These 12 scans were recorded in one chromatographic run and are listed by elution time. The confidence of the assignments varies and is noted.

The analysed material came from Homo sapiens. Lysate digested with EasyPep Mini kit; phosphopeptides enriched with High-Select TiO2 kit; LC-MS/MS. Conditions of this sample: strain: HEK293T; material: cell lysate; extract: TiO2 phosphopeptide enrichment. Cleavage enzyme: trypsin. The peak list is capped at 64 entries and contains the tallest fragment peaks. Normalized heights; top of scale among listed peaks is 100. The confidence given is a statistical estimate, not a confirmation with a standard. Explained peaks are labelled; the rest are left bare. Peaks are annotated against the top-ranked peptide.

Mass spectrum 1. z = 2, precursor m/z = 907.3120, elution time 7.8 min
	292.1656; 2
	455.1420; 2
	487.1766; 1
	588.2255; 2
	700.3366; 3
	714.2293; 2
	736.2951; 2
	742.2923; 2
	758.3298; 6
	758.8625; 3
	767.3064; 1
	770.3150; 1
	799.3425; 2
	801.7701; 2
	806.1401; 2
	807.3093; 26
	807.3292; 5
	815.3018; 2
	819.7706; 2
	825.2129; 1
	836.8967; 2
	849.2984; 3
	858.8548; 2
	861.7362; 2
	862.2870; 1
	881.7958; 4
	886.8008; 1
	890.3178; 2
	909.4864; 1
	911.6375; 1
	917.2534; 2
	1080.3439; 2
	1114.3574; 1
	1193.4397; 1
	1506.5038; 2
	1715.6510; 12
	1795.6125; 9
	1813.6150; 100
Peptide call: no confident match

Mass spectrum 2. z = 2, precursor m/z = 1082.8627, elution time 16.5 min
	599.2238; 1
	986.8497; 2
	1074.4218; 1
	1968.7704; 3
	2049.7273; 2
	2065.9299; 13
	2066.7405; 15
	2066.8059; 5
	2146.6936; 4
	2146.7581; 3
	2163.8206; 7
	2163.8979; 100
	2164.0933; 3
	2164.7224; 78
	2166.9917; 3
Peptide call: not identified

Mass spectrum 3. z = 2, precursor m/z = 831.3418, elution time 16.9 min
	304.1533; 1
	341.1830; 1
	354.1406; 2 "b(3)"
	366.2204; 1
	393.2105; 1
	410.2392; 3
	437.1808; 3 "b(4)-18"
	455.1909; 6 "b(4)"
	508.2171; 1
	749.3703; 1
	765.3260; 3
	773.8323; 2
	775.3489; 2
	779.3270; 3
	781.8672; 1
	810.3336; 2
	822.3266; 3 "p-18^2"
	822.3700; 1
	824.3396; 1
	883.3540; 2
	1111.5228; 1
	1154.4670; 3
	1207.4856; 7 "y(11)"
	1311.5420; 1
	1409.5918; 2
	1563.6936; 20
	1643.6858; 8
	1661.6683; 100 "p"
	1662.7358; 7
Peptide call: HSETS(ph)AT(ph)ALMVAAGR (prob. 40%)

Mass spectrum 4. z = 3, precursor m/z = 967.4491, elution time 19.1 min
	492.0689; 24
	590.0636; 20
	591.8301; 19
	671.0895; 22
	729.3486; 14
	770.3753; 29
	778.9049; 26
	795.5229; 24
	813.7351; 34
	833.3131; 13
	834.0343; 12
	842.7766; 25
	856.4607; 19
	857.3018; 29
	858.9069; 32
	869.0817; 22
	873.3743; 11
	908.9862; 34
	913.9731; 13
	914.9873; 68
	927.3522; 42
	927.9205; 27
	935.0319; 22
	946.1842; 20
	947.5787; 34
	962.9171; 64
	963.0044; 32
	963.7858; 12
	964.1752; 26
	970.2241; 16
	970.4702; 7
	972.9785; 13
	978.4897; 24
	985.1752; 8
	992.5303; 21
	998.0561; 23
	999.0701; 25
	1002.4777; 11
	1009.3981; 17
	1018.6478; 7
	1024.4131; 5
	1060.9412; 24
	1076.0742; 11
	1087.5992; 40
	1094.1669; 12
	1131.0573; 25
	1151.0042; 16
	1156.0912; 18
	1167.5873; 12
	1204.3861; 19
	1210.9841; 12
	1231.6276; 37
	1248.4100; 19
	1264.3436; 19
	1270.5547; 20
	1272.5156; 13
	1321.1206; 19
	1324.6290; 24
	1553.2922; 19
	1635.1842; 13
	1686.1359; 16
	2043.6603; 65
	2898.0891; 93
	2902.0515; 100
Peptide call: no peptide assigned

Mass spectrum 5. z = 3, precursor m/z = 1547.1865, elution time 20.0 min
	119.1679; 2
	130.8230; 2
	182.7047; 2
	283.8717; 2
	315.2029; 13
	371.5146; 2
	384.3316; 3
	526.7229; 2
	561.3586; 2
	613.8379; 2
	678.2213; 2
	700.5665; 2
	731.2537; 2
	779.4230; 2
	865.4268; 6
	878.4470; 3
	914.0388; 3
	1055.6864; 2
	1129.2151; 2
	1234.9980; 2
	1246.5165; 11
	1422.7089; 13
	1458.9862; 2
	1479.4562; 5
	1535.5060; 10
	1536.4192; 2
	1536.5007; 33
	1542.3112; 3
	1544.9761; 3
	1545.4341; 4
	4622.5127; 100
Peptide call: unassigned

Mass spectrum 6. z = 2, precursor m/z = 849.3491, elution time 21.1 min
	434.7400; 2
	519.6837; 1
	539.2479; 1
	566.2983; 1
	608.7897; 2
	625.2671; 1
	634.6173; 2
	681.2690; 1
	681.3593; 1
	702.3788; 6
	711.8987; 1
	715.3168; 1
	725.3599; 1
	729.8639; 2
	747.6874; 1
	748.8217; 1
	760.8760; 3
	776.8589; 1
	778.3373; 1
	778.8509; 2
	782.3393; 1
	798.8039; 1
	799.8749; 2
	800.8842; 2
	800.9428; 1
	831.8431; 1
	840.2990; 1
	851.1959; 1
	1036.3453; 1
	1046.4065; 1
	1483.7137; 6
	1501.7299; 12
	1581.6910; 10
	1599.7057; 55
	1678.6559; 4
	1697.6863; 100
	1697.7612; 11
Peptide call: not identified

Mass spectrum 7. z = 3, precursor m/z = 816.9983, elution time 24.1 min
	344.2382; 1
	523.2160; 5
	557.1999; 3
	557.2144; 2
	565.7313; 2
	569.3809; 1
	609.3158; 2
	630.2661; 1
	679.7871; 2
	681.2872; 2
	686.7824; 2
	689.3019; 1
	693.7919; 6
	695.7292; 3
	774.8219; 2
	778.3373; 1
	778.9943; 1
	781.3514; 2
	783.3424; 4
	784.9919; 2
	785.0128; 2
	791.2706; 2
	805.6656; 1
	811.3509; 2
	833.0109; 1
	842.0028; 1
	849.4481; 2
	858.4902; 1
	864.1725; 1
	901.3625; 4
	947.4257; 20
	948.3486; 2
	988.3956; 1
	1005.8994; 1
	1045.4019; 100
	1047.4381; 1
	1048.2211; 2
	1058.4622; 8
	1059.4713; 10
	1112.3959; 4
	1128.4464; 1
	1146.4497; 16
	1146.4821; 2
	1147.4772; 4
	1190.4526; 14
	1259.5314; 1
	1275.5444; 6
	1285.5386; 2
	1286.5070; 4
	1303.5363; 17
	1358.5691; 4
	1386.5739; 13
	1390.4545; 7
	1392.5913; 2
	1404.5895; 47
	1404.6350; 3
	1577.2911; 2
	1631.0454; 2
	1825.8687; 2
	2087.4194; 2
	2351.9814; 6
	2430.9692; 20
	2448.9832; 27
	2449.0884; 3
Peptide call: unassigned

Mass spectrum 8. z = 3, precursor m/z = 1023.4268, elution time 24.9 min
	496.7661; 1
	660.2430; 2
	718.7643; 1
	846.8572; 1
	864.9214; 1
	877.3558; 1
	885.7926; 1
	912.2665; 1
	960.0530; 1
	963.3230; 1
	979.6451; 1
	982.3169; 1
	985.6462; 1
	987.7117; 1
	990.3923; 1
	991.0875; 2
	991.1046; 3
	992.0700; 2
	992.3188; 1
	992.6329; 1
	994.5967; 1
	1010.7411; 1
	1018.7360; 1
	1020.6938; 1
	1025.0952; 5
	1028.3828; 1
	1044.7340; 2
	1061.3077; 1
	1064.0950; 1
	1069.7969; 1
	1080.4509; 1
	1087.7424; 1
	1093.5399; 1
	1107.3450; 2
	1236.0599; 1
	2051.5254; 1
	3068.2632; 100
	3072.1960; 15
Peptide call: no peptide assigned

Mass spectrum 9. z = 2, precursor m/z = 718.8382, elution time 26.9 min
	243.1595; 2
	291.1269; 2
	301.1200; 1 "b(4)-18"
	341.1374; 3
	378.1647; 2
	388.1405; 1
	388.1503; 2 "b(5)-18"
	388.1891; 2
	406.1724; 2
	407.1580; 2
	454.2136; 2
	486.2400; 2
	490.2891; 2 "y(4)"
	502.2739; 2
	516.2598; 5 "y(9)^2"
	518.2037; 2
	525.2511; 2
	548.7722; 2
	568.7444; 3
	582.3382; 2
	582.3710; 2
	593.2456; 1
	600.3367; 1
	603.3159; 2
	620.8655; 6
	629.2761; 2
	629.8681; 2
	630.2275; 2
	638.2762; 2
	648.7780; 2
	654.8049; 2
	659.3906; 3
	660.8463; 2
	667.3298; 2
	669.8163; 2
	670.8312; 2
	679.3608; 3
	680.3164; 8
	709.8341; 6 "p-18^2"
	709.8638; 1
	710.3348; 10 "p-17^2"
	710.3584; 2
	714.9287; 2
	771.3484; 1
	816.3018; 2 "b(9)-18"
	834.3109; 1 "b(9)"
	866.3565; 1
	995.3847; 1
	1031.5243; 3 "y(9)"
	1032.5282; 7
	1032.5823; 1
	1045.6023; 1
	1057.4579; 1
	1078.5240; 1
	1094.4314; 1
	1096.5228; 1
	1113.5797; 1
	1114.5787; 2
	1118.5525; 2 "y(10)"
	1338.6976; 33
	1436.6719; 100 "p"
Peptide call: SGSSSPDSEITELK (prob. 80%)

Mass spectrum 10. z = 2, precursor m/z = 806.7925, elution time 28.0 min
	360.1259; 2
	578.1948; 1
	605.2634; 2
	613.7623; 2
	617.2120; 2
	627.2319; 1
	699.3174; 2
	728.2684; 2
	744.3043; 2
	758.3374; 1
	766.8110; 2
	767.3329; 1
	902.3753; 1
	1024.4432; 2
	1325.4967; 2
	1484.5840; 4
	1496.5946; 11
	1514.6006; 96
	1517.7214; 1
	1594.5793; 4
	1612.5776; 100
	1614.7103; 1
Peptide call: unassigned

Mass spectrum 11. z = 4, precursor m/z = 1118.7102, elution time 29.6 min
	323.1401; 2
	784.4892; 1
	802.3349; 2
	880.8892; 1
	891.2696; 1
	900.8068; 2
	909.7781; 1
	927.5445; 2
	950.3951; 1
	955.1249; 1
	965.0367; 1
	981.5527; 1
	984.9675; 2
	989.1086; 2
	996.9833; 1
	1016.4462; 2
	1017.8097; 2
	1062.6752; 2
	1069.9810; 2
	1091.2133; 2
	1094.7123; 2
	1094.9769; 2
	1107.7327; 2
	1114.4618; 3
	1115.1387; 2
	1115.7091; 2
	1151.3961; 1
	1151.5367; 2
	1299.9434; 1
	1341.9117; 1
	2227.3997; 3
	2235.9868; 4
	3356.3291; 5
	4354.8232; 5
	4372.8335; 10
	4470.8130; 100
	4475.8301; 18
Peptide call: no peptide assigned

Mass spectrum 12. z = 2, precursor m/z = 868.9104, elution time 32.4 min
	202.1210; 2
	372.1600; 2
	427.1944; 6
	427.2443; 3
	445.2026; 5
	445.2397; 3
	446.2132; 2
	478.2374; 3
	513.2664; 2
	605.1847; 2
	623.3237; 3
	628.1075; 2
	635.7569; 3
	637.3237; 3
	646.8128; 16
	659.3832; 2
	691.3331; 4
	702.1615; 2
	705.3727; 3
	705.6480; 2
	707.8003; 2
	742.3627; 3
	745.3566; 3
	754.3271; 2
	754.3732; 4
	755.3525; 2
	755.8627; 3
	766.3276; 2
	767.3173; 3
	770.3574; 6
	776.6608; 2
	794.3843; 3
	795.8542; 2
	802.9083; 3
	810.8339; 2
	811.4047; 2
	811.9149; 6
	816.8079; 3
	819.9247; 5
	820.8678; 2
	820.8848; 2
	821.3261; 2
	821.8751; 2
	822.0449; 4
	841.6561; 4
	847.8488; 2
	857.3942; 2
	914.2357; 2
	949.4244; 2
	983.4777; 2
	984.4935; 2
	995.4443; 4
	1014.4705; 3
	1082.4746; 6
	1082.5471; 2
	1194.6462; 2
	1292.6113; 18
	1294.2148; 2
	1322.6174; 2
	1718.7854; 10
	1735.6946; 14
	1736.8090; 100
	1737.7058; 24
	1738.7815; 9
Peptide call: no reliable match